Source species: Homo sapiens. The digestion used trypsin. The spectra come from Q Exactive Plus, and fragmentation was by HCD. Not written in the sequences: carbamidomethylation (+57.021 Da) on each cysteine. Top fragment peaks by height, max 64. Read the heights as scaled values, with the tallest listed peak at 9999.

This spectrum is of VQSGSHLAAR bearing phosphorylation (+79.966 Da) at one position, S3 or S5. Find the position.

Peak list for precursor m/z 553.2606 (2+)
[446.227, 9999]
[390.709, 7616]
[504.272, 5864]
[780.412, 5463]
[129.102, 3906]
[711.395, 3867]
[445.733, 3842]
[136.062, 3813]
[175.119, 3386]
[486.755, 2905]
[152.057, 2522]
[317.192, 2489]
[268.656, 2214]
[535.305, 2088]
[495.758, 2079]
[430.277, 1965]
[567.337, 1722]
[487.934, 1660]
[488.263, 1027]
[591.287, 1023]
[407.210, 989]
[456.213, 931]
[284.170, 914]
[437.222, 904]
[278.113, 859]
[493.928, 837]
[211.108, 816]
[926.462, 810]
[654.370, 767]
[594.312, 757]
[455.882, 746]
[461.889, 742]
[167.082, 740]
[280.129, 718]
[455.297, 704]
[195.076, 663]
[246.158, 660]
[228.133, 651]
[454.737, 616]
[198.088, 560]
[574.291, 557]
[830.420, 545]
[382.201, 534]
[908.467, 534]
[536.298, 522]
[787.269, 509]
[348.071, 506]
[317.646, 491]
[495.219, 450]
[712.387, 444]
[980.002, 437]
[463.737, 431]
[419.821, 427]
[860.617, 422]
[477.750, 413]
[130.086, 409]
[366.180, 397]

The assignment to S3 agrees with y6 at 654.370 and y7 at 711.395, while the assignment to S5 does not. S3 carries the modification: VQS(ph)GSHLAAR.

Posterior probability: 99%
Peak identities: 175.12 [y1], 246.16 [y2], 317.19 [y3], 430.28 [y4], 567.34 [y5], 284.17 [y5++], 654.37 [y6], 711.40 [y7], 228.13 [b2], 780.41 [y8-H3PO4], 390.71 [y8-H3PO4++], 908.47 [y9-H3PO4], 454.74 [y9-H3PO4++], 495.22 [y9-NH3++], 211.11 [b2-NH3], 504.27 [p-H3PO4++]